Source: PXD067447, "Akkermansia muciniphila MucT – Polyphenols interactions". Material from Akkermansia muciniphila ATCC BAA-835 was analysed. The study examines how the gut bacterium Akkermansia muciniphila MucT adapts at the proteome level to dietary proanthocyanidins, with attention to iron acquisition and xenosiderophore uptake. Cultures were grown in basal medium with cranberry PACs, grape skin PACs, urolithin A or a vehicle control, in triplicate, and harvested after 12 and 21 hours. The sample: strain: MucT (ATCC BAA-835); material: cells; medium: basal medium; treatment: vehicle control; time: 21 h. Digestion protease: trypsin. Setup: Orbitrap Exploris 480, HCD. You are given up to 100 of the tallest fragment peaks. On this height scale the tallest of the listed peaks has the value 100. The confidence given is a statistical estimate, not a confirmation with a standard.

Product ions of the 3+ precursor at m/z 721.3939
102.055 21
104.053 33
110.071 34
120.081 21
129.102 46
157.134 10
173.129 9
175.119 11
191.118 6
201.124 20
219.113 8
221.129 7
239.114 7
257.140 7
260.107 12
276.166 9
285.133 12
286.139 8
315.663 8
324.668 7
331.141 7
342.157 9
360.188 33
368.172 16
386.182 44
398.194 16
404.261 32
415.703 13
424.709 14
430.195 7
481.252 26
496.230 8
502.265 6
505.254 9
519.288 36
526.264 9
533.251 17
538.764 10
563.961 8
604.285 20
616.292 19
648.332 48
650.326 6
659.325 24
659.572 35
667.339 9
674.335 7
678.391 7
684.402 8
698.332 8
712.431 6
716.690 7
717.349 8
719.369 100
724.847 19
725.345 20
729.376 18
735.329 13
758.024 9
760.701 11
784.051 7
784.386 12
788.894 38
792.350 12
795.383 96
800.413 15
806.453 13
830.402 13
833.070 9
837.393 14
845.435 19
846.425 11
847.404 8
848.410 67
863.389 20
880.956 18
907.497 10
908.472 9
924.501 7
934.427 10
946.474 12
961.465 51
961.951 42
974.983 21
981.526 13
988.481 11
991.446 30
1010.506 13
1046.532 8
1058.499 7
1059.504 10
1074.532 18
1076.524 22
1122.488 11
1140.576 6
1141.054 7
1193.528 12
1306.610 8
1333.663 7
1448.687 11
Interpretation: VTNDLLDKINKLPGTMYAR
Confidence in the match: 0.90
PTMs: none
Calculated mass: 2161.1565 Da
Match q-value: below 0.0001
Protein match: Transporter, hydrophobe/amphiphile efflux-1 (HAE1) family (Amuc_2030, B2UP69)
Order taken from the database: V1-T2, L5-K11, G14-A18
Fragment assignments: 104.053 is imm(M); 173.129 is a2; 175.119 is y1; 201.124 is b2; 398.194 is y7^2; 430.195 is b4; 684.402 is b12^2; 698.332 is y6; 795.383 is y7; 908.472 is y8; 924.501 is y16^2; 981.526 is y17^2
Probably mixed in: FTHFAMGAAGMALKDSGLDLEAEDKTR, charge 4, m/z 721.35; its peaks: 276.166 is y2; 386.182 is b3; 404.261 is y3; 519.288 is y4; 533.251 is b4; 604.285 is b5; 648.332 is y5; 719.369 is y6; 735.329 is b6; 792.350 is b7; 848.410 is y7; 863.389 is b8; 934.427 is b9; 991.446 is b10; 1076.524 is y9; 1122.488 is b11; 1193.528 is b12; 1306.610 is b13; 1333.663 is y12; 1448.687 is y13